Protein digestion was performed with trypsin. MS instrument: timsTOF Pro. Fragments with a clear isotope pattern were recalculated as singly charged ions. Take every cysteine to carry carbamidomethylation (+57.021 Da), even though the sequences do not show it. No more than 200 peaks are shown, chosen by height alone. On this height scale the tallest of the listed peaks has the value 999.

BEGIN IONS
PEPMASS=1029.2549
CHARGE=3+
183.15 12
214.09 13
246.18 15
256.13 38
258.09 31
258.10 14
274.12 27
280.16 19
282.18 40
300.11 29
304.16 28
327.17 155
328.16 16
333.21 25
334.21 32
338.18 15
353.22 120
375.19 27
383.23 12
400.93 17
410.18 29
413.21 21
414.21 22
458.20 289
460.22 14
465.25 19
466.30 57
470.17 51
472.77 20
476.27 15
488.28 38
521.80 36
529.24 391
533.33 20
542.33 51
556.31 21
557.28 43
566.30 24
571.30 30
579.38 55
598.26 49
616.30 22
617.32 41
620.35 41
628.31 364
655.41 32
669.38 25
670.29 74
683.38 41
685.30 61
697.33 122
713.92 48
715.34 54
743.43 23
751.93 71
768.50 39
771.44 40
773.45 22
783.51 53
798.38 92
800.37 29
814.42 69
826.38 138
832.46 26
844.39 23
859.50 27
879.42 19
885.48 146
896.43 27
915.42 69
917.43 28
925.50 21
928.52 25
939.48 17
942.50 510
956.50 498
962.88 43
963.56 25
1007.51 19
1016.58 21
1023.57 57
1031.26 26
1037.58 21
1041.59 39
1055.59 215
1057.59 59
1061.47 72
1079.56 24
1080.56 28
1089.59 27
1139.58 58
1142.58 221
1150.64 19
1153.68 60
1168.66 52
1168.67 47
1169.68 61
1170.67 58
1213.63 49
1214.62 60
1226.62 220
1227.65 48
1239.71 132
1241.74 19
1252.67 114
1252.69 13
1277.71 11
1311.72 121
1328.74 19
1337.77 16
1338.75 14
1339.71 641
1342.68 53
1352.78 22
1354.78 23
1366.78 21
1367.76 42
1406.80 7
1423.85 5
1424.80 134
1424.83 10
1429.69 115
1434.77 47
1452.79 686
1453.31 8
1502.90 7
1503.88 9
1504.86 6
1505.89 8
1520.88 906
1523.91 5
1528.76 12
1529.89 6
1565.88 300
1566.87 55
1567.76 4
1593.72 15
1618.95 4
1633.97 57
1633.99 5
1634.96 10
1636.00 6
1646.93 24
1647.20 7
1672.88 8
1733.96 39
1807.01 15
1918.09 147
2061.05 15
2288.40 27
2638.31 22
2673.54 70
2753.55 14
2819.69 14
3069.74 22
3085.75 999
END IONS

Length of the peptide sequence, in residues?
A total of 29 residues.

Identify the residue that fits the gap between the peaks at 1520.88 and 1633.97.
The step is 113.09; leucine or isoleucine (L/I) has residue mass 113.08 and matches it.

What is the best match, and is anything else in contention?
LSPDPCKPLAFLLIPAIAILGNTHTVSVK
Reliability: 0.99

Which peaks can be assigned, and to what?
246.18 y2; 333.21 y3; 533.33 y5; 771.44 y7; 885.48 y8; 942.50 y9; 1055.59 y10; 1168.67 y11; 1239.71 y12; 620.35 y12^2+; 1352.78 y13; 1520.88 y15; 1633.97 y16; 2288.40 y22; 2673.54 y25; 413.21 b4; 670.29 b6; 798.38 b7; 1079.56 b10; 1226.62 b11; 1339.71 b12; 1452.79 b13; 1565.88 b14; 1733.96 b16; 1918.09 b18; 2753.55 b26; 1037.58 y10-H2O; 1150.64 y11-H2O; 1406.80 y14-NH3; 751.93 y15-H2O^2+; 1434.77 b13-H2O; 1311.72 a12; 1424.80 a13; 1023.57 precursor-NH3^3+; 3085.75 precursor; 353.22 internal PAIA; 410.18 internal GNTH; 466.30 internal PAIAI; 470.17 internal PDPC; 579.38 internal PAIAIL; 598.26 internal PDPCK; 655.41 internal PLAFLL; 1080.56 b10 isotope; 1169.68 y11 isotope; 1566.87 b14 isotope; 1634.96 y16 isotope

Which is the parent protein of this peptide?
GPI inositol-deacylase (Pgap1, Q3UUQ7), residues 847 to 875.